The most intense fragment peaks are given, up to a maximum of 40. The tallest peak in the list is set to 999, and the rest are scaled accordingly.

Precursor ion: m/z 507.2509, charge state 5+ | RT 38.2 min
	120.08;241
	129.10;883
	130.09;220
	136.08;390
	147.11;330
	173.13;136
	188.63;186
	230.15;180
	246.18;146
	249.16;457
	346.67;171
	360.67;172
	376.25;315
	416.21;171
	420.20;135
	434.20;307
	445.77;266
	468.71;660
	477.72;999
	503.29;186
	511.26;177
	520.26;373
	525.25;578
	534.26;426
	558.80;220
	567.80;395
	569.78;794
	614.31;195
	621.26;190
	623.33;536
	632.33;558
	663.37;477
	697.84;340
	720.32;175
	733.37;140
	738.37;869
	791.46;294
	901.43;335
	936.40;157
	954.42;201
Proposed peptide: MSHQHVFSLAMEEDVKTADTKK - 0.99
Elemental formula: C108H174N30O36S2
Calculated mass: 2531.2148 Da
Mass error: +1.3 ppm
Explained intensity: 75%
Protein match: Zinc finger protein 704 (ZNF704, Q6ZNC4)
Taxon: Homo sapiens
Observed mass: 2531.218 Da
Stretches of unproven order: M1-H5, T17-D19, T20-K21
Annotated peaks: 120.08 -> immonium F; 129.10 -> y1-H2O+; 130.09 -> y1-NH3+; 147.11 -> y1+; 188.63 -> y3++; 230.15 -> int(KT); 360.67 -> b6++; 376.25 -> y3+; 416.21 -> int(KTAD); 434.20 -> b7++; 445.77 -> y8++; 468.71 -> b8-H2O++; 477.72 -> b8++; 503.29 -> y9++; 525.25 -> b9-H2O++; 534.26 -> b9++; 558.80 -> y10-H2O++; 567.80 -> y10++; 569.78 -> b10++; 621.26 -> b5+; 623.33 -> y11-H2O++; 632.33 -> y11++; 663.37 -> y6+; 697.84 -> y12++; 720.32 -> b6+; 733.37 -> y13++; 791.46 -> y7+; 954.42 -> b8+

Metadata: Sample origin: Homo sapiens. The sample was digested using trypsin. Fragmentation | HCD.